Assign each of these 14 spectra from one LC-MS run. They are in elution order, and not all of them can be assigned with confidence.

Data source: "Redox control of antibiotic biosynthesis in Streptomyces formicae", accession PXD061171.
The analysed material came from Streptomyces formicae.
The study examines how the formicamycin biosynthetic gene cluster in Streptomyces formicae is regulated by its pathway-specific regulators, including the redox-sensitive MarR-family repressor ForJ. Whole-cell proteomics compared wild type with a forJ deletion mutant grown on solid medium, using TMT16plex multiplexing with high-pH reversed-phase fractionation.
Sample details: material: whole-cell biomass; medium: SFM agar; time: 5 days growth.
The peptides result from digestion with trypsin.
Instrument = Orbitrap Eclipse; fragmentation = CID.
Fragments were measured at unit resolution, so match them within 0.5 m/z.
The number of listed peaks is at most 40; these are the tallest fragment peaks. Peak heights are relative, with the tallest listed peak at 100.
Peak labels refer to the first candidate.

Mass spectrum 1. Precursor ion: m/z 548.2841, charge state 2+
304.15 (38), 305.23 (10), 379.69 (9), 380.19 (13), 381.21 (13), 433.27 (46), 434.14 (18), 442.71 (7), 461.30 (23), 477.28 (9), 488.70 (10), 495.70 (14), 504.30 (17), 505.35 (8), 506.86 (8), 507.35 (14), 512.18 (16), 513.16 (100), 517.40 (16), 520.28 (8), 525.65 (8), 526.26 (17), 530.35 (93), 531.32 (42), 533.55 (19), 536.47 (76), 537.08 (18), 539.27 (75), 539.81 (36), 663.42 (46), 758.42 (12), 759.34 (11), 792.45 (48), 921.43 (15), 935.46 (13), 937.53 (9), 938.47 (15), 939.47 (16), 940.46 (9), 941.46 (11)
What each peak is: 304.15 is y2 | 433.27 is y3 | 434.14 is y3 M+1 | 477.28 is b2 | 520.28 is a3 | 530.35 is b3-H2O | 531.32 is b3-H2O M+1 | 539.27 is parent-H2O++ | 663.42 is b4 | 792.45 is b5 | 921.43 is b6
Peptide call: [TMTpro]-ATADEER
Confidence: low

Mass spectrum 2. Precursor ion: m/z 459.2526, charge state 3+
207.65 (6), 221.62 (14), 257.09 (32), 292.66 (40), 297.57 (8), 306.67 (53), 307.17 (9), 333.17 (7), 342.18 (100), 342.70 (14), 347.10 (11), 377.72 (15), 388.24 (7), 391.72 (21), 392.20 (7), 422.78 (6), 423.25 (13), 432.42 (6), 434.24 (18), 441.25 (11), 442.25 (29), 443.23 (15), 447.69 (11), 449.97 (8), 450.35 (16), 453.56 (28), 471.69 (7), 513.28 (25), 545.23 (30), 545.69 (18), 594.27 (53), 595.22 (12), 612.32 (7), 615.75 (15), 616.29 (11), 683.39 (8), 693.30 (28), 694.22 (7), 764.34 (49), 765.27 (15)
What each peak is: 221.62 is b1++ | 257.09 is b2++ | 297.57 is y5++ | 306.67 is b3++ | 333.17 is y3 | 342.18 is b4++ | 347.10 is y6++ | 391.72 is b5++ | 423.25 is y8-H2O++ | 432.42 is y8++ | 434.24 is y4 | 442.25 is b1 | 453.56 is parent-H2O+++ | 471.69 is b6++ | 513.28 is b2 | 594.27 is y5 | 595.22 is y5 M+1 | 612.32 is b3 | 683.39 is b4 | 693.30 is y6 | 694.22 is y6 M+1 | 764.34 is y7 | 765.27 is y7 M+1
Peptide call: [TMTpro]-HAVAVC[Carbamidomethyl]TGTR
Confidence: very high

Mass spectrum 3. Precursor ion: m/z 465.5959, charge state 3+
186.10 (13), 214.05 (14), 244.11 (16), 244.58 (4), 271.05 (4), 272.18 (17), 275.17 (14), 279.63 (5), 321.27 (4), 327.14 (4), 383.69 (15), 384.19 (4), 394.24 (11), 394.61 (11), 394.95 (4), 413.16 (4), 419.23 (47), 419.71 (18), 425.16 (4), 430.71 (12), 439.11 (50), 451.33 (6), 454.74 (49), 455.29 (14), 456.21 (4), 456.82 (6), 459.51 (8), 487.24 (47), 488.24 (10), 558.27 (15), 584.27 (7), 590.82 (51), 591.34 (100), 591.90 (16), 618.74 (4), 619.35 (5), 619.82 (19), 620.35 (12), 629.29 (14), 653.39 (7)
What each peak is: 214.05 is y2-H2O | 244.11 is y5++ | 279.63 is y6++ | 419.23 is b5++ | 454.74 is b6++ | 487.24 is y5 | 488.24 is y5 M+1 | 558.27 is y6 | 629.29 is y7 | 653.39 is b3
Peptide call: [TMTpro]-AYNLAAPASGR
Confidence: high

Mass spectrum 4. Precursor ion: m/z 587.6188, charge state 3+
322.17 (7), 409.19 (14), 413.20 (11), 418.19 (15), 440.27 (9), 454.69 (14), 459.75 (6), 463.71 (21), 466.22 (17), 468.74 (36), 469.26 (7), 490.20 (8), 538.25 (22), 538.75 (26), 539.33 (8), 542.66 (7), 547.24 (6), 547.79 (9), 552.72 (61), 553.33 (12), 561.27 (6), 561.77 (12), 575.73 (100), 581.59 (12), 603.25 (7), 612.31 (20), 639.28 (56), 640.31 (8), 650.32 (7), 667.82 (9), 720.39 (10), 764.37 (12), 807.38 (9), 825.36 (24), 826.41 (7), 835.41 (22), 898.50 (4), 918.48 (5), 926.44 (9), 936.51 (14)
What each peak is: 322.17 is y2 | 409.19 is y3 | 413.20 is y6++ | 418.19 is b6++ | 454.69 is y7-H2O++ | 459.75 is b7-H2O++ | 463.71 is y7++ | 468.74 is b7++ | 490.20 is y8-H2O++ | 538.25 is y4 | 547.24 is y10-H2O++ | 552.72 is b8-H2O++ | 561.77 is b8++ | 581.59 is parent-H2O+++ | 603.25 is b9-H2O++ | 612.31 is b9++ | 639.28 is y5 | 640.31 is y5 M+1 | 650.32 is b3 | 667.82 is b10-H2O++ | 720.39 is b11++ | 764.37 is b5 | 807.38 is y6-H2O or a6 | 825.36 is y6 | 826.41 is y6 M+1 | 835.41 is b6 | 918.48 is b7-H2O | 926.44 is y7 | 936.51 is b7
Peptide call: [TMTpro]-TEDGGATWTESFR
Confidence: very high

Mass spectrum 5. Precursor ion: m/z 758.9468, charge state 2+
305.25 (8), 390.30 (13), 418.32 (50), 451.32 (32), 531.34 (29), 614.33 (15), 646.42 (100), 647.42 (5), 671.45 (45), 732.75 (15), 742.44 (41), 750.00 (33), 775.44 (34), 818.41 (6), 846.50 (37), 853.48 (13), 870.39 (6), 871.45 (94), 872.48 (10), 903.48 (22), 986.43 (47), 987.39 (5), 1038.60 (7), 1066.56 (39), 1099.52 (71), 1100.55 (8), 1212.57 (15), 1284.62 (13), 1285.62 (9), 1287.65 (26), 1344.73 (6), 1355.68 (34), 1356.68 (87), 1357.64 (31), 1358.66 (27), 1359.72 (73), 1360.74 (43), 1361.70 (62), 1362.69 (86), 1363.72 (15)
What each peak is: 390.30 is a1 | 418.32 is b1 | 451.32 is y1 | 531.34 is b2 | 614.33 is y2 | 646.42 is b3 | 647.42 is b3 M+1 | 671.45 is y3 | 742.44 is y4 | 750.00 is parent-H2O++ | 775.44 is b4 | 818.41 is a5 | 846.50 is b5 | 853.48 is y5-H2O | 871.45 is y5 | 872.48 is y5 M+1 | 903.48 is b6 | 986.43 is y6 | 987.39 is y6 M+1 | 1038.60 is a7 | 1066.56 is b7 | 1099.52 is y7 | 1100.55 is y7 M+1
Peptide call: [TMTpro]-LLDEAGYK[TMTpro]
Confidence: very high

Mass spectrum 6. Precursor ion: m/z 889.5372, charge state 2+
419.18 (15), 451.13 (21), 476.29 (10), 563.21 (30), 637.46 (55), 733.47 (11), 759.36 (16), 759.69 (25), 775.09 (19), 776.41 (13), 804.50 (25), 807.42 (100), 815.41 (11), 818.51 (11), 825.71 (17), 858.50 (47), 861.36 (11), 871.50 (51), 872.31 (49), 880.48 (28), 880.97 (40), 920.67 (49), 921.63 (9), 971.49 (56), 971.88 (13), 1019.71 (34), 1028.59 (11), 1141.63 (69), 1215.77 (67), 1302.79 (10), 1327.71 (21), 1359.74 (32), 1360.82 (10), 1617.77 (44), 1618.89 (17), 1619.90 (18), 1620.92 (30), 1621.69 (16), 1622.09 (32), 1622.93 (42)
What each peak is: 419.18 is b1 | 451.13 is y1 | 476.29 is b2 | 563.21 is b3 | 637.46 is y3 | 733.47 is y4-NH3 | 759.69 is b5 | 807.42 is y5 | 858.50 is b6 | 880.97 is parent-H2O++ | 920.67 is y6 | 921.63 is y6 M+1 | 971.49 is b7 | 1019.71 is y7 | 1028.59 is b8 | 1141.63 is b9 | 1215.77 is y9 | 1302.79 is y10 | 1327.71 is b11 | 1359.74 is y11 | 1360.82 is y11 M+1
Peptide call: [TMTpro]-NGSPVVLGIGEK[TMTpro]
Confidence: very high

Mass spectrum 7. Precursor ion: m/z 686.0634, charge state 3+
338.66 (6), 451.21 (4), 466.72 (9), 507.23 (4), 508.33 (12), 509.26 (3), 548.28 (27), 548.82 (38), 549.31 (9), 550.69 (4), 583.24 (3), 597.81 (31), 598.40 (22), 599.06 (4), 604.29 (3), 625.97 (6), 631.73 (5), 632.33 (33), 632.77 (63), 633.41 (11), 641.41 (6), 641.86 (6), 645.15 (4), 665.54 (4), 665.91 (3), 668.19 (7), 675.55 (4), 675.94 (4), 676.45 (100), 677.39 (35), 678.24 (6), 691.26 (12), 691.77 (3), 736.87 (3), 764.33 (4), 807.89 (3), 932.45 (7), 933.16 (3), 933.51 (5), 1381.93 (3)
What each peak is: 338.66 is y4++ | 451.21 is y1 | 466.72 is b7++ | 507.23 is b2 | 508.33 is y2 | 509.26 is y2 M+1 | 548.28 is b8++ | 597.81 is b9++ | 604.29 is b3 | 632.77 is b10-H2O++ | 641.41 is b10++ | 676.45 is y4 | 677.39 is y4 M+1 | 691.26 is b11++ | 932.45 is b7
Peptide call: [TMTpro]-MAPGSALYVSVPAGK[TMTpro]
Confidence: high

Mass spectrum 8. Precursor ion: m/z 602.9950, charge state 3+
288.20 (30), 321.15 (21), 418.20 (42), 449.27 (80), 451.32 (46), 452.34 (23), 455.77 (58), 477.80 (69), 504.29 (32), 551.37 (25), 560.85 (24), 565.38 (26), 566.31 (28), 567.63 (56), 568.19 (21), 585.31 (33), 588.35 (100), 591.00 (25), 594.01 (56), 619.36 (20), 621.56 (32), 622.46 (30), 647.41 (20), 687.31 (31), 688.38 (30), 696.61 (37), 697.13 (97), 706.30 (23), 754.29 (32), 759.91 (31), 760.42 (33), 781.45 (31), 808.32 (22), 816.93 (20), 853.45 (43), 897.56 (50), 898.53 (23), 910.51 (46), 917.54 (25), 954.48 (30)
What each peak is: 449.27 is y8++ | 455.77 is b7++ | 477.80 is y9++ | 504.29 is b8++ | 551.37 is y10++ | 560.85 is b9++ | 588.35 is y5 | 619.36 is b4 | 687.31 is y6 | 706.30 is b5 | 781.45 is b13++ | 816.93 is b14++ | 853.45 is b6 | 897.56 is y8 | 898.53 is y8 M+1 | 910.51 is b7 | 954.48 is y9
Peptide call: [TMTpro]-GGEASFGPLVDQVAR
Confidence: high

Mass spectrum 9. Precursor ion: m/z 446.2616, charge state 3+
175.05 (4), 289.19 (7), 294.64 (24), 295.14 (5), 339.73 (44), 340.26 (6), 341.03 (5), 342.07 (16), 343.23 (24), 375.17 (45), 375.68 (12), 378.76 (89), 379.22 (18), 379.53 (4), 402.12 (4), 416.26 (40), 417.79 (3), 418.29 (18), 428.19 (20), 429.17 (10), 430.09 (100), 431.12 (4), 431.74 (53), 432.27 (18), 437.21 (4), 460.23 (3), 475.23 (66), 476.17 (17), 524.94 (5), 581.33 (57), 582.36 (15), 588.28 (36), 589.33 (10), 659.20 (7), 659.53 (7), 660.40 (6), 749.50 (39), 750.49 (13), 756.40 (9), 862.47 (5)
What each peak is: 175.05 is y1 | 289.19 is y2 | 294.64 is y4++ | 339.73 is b3++ | 375.17 is b4++ | 378.76 is y6++ | 418.29 is b1 | 431.74 is b5++ | 460.23 is y7++ | 475.23 is y3 | 476.17 is y3 M+1 | 524.94 is b6++ | 581.33 is b2 | 582.36 is b2 M+1 | 588.28 is y4 | 589.33 is y4 M+1 | 749.50 is b4 | 750.49 is b4 M+1 | 756.40 is y6 | 862.47 is b5
Peptide call: [TMTpro]-LYPALWNR
Confidence: very high

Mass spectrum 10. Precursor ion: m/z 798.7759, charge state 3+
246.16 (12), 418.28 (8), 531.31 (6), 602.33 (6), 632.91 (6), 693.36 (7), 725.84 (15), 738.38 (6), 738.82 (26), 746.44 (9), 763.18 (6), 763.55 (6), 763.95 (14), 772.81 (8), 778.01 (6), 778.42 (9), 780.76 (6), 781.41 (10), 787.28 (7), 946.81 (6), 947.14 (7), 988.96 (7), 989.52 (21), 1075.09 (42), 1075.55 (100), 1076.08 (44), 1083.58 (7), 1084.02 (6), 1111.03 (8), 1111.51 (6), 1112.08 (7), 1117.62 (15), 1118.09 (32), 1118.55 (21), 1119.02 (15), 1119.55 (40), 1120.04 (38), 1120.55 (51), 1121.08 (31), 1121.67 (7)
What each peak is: 246.16 is y2 | 418.28 is b1 | 531.31 is b2 | 602.33 is b3 | 632.91 is y9++ | 946.81 is b12++ | 988.96 is y16++ | 1075.55 is b15++ | 1111.03 is b16++
Peptide call: [TMTpro]-LLAAAQEEAEK[TMTpro]EAADAR
Confidence: high

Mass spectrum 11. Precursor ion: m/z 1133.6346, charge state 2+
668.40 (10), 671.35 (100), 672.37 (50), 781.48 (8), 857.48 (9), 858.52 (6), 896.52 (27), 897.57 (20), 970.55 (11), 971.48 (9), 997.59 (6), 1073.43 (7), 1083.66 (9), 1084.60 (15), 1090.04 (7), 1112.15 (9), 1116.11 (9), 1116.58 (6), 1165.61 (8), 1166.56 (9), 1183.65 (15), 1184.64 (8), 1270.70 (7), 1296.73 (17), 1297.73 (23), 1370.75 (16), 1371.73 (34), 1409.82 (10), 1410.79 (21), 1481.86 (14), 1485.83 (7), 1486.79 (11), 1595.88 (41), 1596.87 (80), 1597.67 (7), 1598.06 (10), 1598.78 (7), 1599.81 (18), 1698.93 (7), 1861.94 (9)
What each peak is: 668.40 is b3 | 671.35 is y6 | 672.37 is y6 M+1 | 781.48 is b4 | 857.48 is y8 | 858.52 is y8 M+1 | 896.52 is b5 | 897.57 is b5 M+1 | 970.55 is y9 | 971.48 is y9 M+1 | 997.59 is b6 | 1083.66 is y10 | 1084.60 is b7 | 1165.61 is b8-H2O | 1183.65 is b8 | 1184.64 is b8 M+1 | 1296.73 is b9 | 1370.75 is y13 | 1409.82 is b10 | 1485.83 is y14 | 1595.88 is b12
Peptide call: [TMTpro]-TYVLDTSVLLADPNALTR
Confidence: very high

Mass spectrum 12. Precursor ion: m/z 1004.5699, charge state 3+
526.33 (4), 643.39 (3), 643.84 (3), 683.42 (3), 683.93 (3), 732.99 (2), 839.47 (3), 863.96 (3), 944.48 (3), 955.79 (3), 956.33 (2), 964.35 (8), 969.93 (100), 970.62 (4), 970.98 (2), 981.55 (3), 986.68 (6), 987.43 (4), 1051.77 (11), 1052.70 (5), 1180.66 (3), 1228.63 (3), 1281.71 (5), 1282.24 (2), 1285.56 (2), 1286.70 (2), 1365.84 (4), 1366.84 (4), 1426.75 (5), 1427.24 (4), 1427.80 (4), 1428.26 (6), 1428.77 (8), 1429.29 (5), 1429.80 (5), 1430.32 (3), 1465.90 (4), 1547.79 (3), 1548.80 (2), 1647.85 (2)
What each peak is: 683.42 is y7++ | 732.99 is y8++ | 839.47 is b4 | 863.96 is y10++ | 986.68 is b5 | 1051.77 is y4 | 1052.70 is y4 M+1 | 1180.66 is y5 | 1228.63 is b7 | 1285.56 is b8 | 1286.70 is b8 M+1 | 1365.84 is y7 | 1366.84 is y7 M+1 | 1547.79 is b10 | 1548.80 is b10 M+1
Peptide call: [TMTpro]-EIYEFLEGYVVGQEPAK[TMTpro]K[TMTpro]
Confidence: high

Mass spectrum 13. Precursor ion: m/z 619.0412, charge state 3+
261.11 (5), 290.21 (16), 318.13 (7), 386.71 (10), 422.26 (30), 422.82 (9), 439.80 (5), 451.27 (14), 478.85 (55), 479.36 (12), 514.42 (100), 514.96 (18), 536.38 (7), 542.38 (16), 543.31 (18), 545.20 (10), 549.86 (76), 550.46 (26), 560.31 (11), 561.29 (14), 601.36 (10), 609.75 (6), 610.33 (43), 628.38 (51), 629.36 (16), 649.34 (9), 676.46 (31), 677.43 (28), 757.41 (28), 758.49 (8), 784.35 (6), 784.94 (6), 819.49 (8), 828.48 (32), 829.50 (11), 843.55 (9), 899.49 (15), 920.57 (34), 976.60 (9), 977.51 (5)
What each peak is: 478.85 is b7++ | 514.42 is b8++ | 542.38 is y10++ | 549.86 is b9++ | 560.31 is a3 | 610.33 is y5-H2O | 628.38 is y5 | 629.36 is y5 M+1 | 757.41 is y6 | 758.49 is y6 M+1 | 784.94 is b13++ | 828.48 is y7 | 829.50 is y7 M+1 | 843.55 is b6 | 899.49 is y8
Peptide call: [TMTpro]-ALVLAAIAAEPGWLR
Confidence: moderate
Other candidates: [TMTpro]-ALVLAALAAEPGWLR - very low
These differ only by I and L, which have the same mass.

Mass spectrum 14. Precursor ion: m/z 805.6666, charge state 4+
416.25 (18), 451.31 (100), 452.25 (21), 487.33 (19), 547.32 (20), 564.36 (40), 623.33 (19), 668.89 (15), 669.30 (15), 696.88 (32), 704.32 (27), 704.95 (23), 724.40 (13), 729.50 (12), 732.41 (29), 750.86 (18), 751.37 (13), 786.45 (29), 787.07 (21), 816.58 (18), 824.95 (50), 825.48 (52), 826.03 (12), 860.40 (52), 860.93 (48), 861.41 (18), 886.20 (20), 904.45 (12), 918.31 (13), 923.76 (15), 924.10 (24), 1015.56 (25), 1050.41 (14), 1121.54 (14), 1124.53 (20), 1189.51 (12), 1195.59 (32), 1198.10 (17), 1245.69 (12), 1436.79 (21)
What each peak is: 451.31 is y1 | 452.25 is y1 M+1 | 547.32 is b2 | 564.36 is y2 | 668.89 is b9++ | 750.86 is y10++ | 786.45 is y11++ | 824.95 is b12++ | 860.40 is b13++ | 904.45 is y5-NH3 or b14++ | 1189.51 is b8
Peptide call: [TMTpro]-ELPSLDDDFAQLASEFDTLDELK[TMTpro]
Confidence: high